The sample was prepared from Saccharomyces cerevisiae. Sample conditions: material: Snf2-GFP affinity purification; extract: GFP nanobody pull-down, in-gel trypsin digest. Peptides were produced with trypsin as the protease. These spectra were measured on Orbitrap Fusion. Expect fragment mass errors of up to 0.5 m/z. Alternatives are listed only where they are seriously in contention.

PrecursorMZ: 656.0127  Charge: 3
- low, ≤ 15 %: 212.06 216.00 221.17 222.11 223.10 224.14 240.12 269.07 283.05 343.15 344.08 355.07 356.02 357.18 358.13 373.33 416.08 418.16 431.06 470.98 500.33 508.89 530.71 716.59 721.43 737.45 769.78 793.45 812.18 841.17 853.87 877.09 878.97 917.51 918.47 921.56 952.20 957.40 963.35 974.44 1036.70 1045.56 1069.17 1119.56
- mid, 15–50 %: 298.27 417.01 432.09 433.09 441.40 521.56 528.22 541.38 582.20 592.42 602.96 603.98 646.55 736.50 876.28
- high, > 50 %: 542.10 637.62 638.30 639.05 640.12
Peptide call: SQKEEISDQKPIEH(+57.02)IK
Confidence in the match: 0.30
Next best: SQKEEISDQKPIE(+57.02)HIK (confidence 0.20); SQKEEISDQK(+57.02)PIEHIK (confidence 0.05)
The peaks do not settle the modification site.
Neutral mass: 1965.016 Da
Assignments for the leading candidate: 542.10 -> y13^3+, 876.28 -> y14^2+, 812.18 -> y13^2+, 793.45 -> y6, 358.13 -> b6^2+, 344.08 -> b3, 917.51 -> b8, 853.87 -> b14^2+, 216.00 -> b2, 921.56 -> y7, 918.47 -> b8 iso1, 1045.56 -> b9